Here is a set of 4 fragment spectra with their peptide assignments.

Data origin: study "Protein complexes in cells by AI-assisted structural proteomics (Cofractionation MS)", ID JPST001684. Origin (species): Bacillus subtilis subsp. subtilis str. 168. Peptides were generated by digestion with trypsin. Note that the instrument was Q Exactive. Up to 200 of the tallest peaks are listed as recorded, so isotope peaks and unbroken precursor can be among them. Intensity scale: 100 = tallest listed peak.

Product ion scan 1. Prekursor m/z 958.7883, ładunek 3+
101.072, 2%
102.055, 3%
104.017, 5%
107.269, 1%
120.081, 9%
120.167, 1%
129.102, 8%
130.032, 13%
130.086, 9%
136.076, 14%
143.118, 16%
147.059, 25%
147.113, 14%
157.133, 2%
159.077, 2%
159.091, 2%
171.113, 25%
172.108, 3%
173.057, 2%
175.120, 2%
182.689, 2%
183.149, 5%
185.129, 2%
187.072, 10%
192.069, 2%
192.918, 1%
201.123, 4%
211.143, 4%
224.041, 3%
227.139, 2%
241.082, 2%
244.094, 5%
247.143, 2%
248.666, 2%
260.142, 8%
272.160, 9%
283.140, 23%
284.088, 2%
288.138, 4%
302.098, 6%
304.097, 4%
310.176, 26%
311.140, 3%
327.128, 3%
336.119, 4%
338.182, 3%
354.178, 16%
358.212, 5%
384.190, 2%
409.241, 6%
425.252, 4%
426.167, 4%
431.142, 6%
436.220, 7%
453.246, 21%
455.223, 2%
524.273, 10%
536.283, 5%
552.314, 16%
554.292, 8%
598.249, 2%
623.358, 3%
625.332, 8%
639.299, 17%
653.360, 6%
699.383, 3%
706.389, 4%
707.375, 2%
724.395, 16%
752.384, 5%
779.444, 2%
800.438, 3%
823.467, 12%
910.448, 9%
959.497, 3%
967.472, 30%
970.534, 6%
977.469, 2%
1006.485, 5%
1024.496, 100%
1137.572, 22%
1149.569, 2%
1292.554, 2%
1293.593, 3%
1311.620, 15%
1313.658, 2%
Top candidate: AVTPGQAVVFYDGEEC[+71.0371]LGGGTIDDVYK, 90%
Organism: Bacillus subtilis | Observed mass: 2873.343 Da
Annotation: 101.07 -> imm Q; 102.06 -> imm E; 120.08 -> imm F; 129.10 -> y1-H2O; 130.09 -> y1-NH3; 136.08 -> imm Y; 143.12 -> a2; 147.11 -> y1; 159.08 -> internal GT; 171.11 -> b2; 173.06 -> internal DG; 187.07 -> internal GE; 201.12 -> internal VT; 247.14 -> internal VF; 260.14 -> internal C[+71.0371]L-CO; 272.16 -> b3; 283.14 -> internal PGQ; 284.09 -> internal DGE-H2O; 288.14 -> internal C[+71.0371]L; 302.10 -> internal DGE; 304.10 -> internal EC[+71.0371]; 310.18 -> y2; 311.14 -> internal FY; 336.12 -> internal YDG; 354.18 -> internal PGQA; 384.19 -> internal TPGQ; 409.24 -> y3; 426.17 -> internal FYD; 431.14 -> internal DGEE; 453.25 -> internal PGQAV; 524.27 -> y4; 536.28 -> b6-H2O; 552.31 -> internal PGQAVV; 554.29 -> b6; 625.33 -> b7; 639.30 -> y5; 706.39 -> b8-H2O; 707.38 -> b8-NH3; 724.40 -> b8; 752.38 -> y6; 823.47 -> b9; 910.45 -> y8; 967.47 -> y9; 970.53 -> b10; 1006.49 -> y10-H2O; 1024.50 -> y10; 1137.57 -> y11; 1311.62 -> y12

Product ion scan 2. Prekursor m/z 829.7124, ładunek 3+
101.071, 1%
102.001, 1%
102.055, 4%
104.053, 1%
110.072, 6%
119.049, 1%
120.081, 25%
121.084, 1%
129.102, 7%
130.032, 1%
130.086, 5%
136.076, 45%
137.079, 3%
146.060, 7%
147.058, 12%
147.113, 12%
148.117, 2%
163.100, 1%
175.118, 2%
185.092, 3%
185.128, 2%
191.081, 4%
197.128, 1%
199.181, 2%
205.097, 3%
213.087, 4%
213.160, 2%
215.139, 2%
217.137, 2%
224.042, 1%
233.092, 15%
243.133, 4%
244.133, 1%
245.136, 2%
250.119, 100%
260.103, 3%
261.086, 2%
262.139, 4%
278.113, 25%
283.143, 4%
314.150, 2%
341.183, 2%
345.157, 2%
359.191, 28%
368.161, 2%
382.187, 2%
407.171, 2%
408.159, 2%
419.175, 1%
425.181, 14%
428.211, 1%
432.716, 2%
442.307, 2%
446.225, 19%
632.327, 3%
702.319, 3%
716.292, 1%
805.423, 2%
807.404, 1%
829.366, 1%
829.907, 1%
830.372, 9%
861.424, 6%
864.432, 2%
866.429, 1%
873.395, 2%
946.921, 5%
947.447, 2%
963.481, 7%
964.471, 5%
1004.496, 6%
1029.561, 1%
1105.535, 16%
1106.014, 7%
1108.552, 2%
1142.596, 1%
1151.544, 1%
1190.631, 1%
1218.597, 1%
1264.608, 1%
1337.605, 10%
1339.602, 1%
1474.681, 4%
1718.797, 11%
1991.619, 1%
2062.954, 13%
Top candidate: NYFGLC[+71.0371]PFHGESTPSFSVSPDK, 90%
Organism: Bacillus subtilis | Observed mass: 2486.115 Da
Annotation: 102.06 -> imm E; 110.07 -> imm H; 120.08 -> imm F; 121.08 -> imm F iso1; 129.10 -> y1-H2O; 130.09 -> y1-NH3; 136.08 -> imm Y; 137.08 -> imm Y iso1; 147.11 -> y1; 148.12 -> y1 iso1; 185.09 -> internal PS; 205.10 -> internal FG; 213.09 -> internal PD; 244.13 -> y2-H2O; 250.12 -> a2; 260.10 -> b2-H2O; 261.09 -> b2-NH3; 262.14 -> y2; 278.11 -> b2; 341.18 -> y3-H2O; 345.16 -> internal GLC[+71.0371]; 359.19 -> y3; 368.16 -> internal YFG; 382.19 -> internal PFH; 407.17 -> b3-H2O; 408.16 -> b3-NH3; 419.18 -> internal C[+71.0371]PF; 425.18 -> b3; 428.21 -> y4-H2O; 446.23 -> y4; 632.33 -> y6; 866.43 -> y8; 946.92 -> y17^2+; 963.48 -> y9; 1151.54 -> y11; 1337.61 -> y13; 1474.68 -> y14; 1718.80 -> y16; 2062.95 -> y19

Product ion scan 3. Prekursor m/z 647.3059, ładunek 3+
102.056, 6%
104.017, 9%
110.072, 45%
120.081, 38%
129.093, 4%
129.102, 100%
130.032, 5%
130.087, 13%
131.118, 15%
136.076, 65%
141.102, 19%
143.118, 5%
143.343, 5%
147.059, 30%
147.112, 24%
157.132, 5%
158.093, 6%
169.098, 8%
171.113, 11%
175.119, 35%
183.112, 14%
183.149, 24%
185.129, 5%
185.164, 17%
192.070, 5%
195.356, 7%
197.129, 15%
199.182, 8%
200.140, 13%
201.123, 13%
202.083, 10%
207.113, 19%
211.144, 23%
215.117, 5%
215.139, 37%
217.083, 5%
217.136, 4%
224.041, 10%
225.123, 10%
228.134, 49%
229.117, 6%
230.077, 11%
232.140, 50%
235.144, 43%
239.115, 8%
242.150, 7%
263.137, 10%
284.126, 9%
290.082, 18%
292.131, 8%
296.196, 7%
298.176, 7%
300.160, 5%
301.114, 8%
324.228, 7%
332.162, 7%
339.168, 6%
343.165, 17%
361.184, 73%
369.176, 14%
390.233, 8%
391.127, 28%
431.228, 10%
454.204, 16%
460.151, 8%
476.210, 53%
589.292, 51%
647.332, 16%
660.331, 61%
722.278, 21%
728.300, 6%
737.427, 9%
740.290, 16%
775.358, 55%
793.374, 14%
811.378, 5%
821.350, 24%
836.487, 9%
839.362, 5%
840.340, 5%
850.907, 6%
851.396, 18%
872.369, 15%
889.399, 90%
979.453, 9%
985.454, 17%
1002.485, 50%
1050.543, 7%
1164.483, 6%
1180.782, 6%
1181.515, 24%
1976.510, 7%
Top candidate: YVC[+71.0371]DTSVVLNDALDEGR, 90%
Organism: Bacillus subtilis | Observed mass: 1938.896 Da
Annotation: 102.06 -> imm E; 136.08 -> imm Y; 157.13 -> internal AL-CO; 158.09 -> y1-NH3; 175.12 -> y1; 185.13 -> internal AL; 200.14 -> internal LN-CO; 201.12 -> internal LD-CO; 202.08 -> internal ND-CO; 215.12 -> y2-NH3; 217.08 -> internal DT; 228.13 -> internal LN; 229.12 -> internal LD; 230.08 -> internal ND; 232.14 -> y2; 235.14 -> a2; 263.14 -> b2; 290.08 -> internal C[+71.0371]D; 301.11 -> internal NDA; 361.18 -> y3; 391.13 -> internal C[+71.0371]DT; 476.21 -> y4; 589.29 -> y5; 660.33 -> y6; 722.28 -> b6-H2O; 740.29 -> b6; 775.36 -> y7; 821.35 -> b7-H2O; 839.36 -> b7; 872.37 -> y8-NH3; 889.40 -> y8; 985.45 -> y9-NH3; 1002.49 -> y9

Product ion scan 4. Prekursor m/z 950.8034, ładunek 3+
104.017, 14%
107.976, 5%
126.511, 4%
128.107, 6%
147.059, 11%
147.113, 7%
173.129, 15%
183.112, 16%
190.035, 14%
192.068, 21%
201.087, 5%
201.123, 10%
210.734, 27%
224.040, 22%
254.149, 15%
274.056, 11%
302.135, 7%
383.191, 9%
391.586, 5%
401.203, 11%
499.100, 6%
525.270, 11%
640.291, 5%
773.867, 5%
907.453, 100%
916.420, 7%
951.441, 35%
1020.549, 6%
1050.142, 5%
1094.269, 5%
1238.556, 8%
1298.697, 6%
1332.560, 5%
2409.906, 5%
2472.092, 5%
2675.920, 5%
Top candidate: VTAEVSPHHLLLC[+71.0371]DEDIPGLDTNYK, 90%
Organism: Bacillus subtilis | Observed mass: 2849.388 Da
Annotation: 147.11 -> y1; 173.13 -> a2; 183.11 -> b2-H2O; 201.09 -> internal AE; 201.12 -> b2; 254.15 -> b3-H2O; 302.14 -> internal TAE; 383.19 -> b4-H2O; 401.20 -> b4; 525.27 -> y4; 640.29 -> y5; 907.45 -> y8; 1020.55 -> y9